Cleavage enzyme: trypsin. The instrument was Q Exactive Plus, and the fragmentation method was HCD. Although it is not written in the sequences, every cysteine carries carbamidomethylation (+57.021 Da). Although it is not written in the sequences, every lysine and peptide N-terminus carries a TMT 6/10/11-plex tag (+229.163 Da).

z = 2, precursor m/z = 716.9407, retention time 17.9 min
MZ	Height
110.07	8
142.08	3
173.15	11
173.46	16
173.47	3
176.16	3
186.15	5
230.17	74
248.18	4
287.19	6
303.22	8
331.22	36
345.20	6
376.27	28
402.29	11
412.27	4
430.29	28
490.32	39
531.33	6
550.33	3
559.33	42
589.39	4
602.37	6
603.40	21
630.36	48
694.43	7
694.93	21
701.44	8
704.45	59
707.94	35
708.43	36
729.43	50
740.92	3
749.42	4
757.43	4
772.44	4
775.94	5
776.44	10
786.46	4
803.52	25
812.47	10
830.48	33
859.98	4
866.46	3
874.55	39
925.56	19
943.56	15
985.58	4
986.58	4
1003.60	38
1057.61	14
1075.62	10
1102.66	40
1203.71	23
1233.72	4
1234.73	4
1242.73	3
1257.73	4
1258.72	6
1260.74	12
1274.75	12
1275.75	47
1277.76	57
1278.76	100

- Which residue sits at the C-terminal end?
  It is lysine (K).

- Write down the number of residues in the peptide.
  It contains 9 residues.

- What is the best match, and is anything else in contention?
  TVEAVTINK (confidence 99%)

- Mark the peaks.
  376.27 [y1], 490.32 [y2], 603.40 [y3], 704.45 [y4], 803.52 [y5], 874.55 [y6], 1003.60 [y7], 1102.66 [y8], 331.22 [b1], 430.29 [b2], 559.33 [b3], 630.36 [b4], 729.43 [b5], 830.48 [b6], 943.56 [b7], 1057.61 [b8], 985.58 [y7-H2O], 412.27 [b2-H2O], 812.47 [b6-H2O], 925.56 [b7-H2O], 303.22 [a1], 402.29 [a2], 531.33 [a3], 602.37 [a4], 701.44 [a5], 707.94 [precursor-H2O²⁺], 708.43 [precursor-NH3²⁺], 230.17 [cleaved tag]